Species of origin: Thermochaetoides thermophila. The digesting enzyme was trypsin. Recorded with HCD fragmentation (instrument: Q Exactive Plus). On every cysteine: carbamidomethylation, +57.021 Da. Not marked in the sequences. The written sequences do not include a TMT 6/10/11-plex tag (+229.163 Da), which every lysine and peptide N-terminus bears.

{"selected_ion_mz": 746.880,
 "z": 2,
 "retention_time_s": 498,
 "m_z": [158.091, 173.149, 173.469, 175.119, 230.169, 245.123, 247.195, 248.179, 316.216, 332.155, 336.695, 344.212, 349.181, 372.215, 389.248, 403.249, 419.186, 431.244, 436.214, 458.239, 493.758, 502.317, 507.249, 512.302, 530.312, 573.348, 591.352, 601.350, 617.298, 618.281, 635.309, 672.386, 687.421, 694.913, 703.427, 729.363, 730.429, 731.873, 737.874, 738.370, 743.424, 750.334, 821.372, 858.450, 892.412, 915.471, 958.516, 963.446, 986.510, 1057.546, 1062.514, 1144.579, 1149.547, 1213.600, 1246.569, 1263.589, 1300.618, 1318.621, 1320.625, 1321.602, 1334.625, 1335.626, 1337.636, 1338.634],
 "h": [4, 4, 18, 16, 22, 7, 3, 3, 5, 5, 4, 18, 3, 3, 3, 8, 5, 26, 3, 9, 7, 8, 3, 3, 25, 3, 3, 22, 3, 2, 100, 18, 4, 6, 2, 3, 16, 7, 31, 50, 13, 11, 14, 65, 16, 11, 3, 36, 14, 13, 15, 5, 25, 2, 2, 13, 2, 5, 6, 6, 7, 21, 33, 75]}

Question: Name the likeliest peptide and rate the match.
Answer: NSVAAAN(deam)GAASSSR (99%)

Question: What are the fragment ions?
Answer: y1 at 175.119; y3 at 349.181; y4 at 436.214; y5 at 507.249; y7 at 635.309; y8 at 750.334; y9 at 821.372; y10 at 892.412; y11 at 963.446; y12 at 1062.514; y13 at 1149.547; b1 at 344.212; b2 at 431.244; b3 at 530.312; b4 at 601.350; b5 at 672.386; b6 at 743.424; b7 at 858.450; b8 at 915.471; b9 at 986.510; b10 at 1057.546; b11 at 1144.579; y1-NH3 at 158.091; y2-NH3 at 245.123; y3-NH3 at 332.155; y4-NH3 at 419.186; y7-H2O at 617.298; y7-NH3 at 618.281; b3-H2O at 512.302; b12-H2O at 1213.600; b13-H2O at 1300.618; a1 at 316.216; a2 at 403.249; a3 at 502.317; a9 at 958.516; precursor-H2O^2+ at 737.874; precursor-NH3^2+ at 738.370; whole tag at 230.169

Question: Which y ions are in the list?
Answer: y1, y3, y4, y5, y7, y8, y9, y10, y11, y12 and y13.